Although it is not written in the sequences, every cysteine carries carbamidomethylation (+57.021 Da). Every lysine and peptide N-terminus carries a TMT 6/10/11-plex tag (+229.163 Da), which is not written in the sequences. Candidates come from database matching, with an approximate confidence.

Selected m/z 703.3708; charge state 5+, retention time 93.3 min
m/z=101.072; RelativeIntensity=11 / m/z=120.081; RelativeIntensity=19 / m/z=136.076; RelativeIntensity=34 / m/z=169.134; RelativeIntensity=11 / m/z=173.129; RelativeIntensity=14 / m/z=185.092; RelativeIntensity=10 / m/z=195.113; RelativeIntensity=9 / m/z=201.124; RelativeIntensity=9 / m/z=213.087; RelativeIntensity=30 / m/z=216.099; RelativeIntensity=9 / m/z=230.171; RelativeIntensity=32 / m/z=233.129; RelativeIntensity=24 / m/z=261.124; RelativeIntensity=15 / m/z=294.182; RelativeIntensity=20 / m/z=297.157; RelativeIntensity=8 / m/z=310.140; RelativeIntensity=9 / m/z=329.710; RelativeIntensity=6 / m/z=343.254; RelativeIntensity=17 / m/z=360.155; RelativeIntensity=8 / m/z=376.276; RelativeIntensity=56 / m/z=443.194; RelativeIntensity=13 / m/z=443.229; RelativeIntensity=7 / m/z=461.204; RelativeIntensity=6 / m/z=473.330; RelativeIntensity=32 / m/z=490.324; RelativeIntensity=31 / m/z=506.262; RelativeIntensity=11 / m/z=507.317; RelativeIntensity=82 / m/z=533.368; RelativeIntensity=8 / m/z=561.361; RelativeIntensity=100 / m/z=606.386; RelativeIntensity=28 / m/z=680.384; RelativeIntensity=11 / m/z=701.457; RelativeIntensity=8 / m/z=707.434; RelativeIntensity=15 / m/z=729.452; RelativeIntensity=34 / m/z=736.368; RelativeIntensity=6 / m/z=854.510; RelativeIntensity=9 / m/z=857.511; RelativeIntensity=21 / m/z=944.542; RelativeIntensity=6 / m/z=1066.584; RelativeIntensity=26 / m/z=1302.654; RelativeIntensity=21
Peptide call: LFAPAQSQDDPYLSIYDPPVPDFTVMK (firm)
Modified residues: only the fixed ones | Theoretical neutral mass: 3511.7991 Da | Share of listed intensity explained: 91% | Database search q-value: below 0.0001 | Source protein: Mannose-6-phosphate isomerase (Mpi, Q924M7) | Neutral mass: 3511.818 Da
Labelled peaks: imm Q at 101.072; imm F at 120.081; imm Y at 136.076; int(LS-CO) at 173.129; int(DP-CO) at 185.092; int(PP) at 195.113; int(LS) at 201.124; int(DP) at 213.087; int(QS) at 216.099; cleaved tag at 230.171; int(PY-CO) at 233.129; int(PY) at 261.124; int(PPV) at 294.182; int(PAQ) at 297.157; int(DPP) at 310.140; b1 at 343.254; int(PDF) at 360.155; y1 at 376.276; int(PDFT) at 461.204; b2 at 490.324; int(PPVPD) at 506.262; y2 at 507.317; a3 at 533.368; b3 at 561.361; y3 at 606.386; y10^2 at 680.384; a5 at 701.457; y4 at 707.434; b5 at 729.452; y5 at 854.510; b6 at 857.511; b7 at 944.542; y7 at 1066.584; b10 at 1302.654

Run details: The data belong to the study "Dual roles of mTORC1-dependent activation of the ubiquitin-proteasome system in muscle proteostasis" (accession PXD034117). The sample analysed here came from Mus musculus. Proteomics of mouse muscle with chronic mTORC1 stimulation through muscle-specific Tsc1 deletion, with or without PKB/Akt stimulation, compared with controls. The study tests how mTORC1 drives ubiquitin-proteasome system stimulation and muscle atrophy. The sample: material: skeletal muscle. Protease: trypsin. Measurements were performed with Q Exactive HF as the instrument.